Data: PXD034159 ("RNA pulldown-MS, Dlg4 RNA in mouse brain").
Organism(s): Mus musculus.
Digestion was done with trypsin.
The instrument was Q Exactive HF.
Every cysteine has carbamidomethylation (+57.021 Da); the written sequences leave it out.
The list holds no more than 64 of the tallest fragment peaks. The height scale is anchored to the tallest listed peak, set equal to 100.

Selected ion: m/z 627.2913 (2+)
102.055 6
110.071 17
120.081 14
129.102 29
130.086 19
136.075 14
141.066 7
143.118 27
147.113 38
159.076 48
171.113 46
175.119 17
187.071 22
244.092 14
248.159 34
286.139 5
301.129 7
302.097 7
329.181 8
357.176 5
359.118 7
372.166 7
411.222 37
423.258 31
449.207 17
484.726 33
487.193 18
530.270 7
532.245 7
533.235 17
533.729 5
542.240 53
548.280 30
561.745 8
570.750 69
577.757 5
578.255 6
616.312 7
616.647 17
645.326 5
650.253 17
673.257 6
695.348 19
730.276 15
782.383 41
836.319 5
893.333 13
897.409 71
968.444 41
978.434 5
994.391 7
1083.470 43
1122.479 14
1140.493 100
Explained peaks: 147.113 y1 | 248.159 y2 | 411.222 y3 | 548.280 y4 | 695.348 y5 | 782.383 y6 | 897.409 y7 | 449.207 y7^2 | 968.444 y8 | 484.726 y8^2 | 1083.470 y9 | 542.240 y9^2 | 1140.493 y10 | 570.750 y10^2 | 171.113 b2 | 286.139 b3 | 357.176 b4 | 129.102 y1-H2O | 130.086 y1-NH3 | 530.270 y4-H2O | 533.235 y9-H2O^2 | 533.729 y9-NH3^2 | 1122.479 y10-H2O | 561.745 y10-H2O^2 | 143.118 a2 | 329.181 a4 | 159.076 int N(+0.98)A-CO | 187.071 int N(+0.98)A | 244.092 int GN(+0.98)A | 301.129 int HY | 302.097 int N(+0.98)AD | 359.118 int GN(+0.98)AD | 372.166 int SFH | 487.193 int DSFH | 110.071 Imm-H | 120.081 Imm-F | 136.075 Imm-Y
Candidates:
1. LGN(+0.98)ADSFHYTK, 0.99
Chemical formula: C56H80N14O19
Precursor error: -3.5 ppm
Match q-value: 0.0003
Protein: Unconventional myosin-Va (Myo5a, Q99104)
Location: 279-289
Species: Mus musculus
Measured neutral mass: 1252.568 Da
Order not shown by the fragments: none